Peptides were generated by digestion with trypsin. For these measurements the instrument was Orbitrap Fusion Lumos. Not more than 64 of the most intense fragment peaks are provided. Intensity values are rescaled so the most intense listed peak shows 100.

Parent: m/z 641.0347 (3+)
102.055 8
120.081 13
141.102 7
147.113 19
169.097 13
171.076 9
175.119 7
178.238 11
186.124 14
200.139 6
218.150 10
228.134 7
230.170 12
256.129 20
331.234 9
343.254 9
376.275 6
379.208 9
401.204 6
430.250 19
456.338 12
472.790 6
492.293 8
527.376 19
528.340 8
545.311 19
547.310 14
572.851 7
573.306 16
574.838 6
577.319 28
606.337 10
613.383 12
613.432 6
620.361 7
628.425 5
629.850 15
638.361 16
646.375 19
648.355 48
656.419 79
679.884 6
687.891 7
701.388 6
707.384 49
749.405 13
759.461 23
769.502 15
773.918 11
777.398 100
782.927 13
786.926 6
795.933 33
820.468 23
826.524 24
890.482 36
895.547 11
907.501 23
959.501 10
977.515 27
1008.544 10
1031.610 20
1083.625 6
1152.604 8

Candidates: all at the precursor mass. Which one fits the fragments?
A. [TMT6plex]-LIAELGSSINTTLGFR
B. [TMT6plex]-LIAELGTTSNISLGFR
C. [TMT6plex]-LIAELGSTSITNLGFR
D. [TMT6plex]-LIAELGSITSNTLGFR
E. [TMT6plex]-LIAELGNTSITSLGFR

C

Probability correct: 0.99
Annotated peaks: 102.055 = Imm-E | 120.081 = Imm-F | 175.119 = y1 | 230.170 = tag ion | 343.254 = b1 | 379.208 = y3 | 456.338 = b2 | 492.293 = y4 | 527.376 = b3 | 606.337 = y5 | 628.425 = a4 | 656.419 = b4 | 707.384 = y6 | 769.502 = b5 | 820.468 = y7 | 826.524 = b6 | 895.547 = b7-18 | 907.501 = y8 | 1008.544 = y9 | 1083.625 = b9-18 | 1152.604 = y11